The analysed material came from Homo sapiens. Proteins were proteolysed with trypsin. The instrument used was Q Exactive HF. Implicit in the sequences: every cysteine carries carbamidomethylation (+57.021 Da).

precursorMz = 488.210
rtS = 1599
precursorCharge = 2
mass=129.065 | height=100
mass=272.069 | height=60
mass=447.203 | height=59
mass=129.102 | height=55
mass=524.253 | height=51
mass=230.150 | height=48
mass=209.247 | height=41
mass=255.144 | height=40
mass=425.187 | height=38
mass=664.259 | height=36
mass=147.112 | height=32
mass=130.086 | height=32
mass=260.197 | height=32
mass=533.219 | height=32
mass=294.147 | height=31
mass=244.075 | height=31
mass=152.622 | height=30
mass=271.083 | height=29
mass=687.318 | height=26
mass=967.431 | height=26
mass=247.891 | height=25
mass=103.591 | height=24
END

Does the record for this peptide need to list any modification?
Yes, the peptide has oxidation on M6.

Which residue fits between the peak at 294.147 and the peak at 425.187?
A residue mass of 131.040, that of methionine (M), matches the observed gap of 131.040.

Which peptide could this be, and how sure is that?
QCVYMM(ox)K [probable, 95%]

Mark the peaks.
y1-H2O at 129.102, y1-NH3 at 130.086, y1 at 147.112, y2-CH4SO at 230.150, b2-H2O at 271.083, b2-NH3 at 272.069, y2 at 294.147, y3 at 425.187, y4-CH4SO at 524.253, b4-H2O at 533.219, b5-H2O at 664.259, y5 at 687.318

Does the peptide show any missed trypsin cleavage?
Missed cleavages: none.

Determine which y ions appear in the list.
y1, y2, y3 and y5.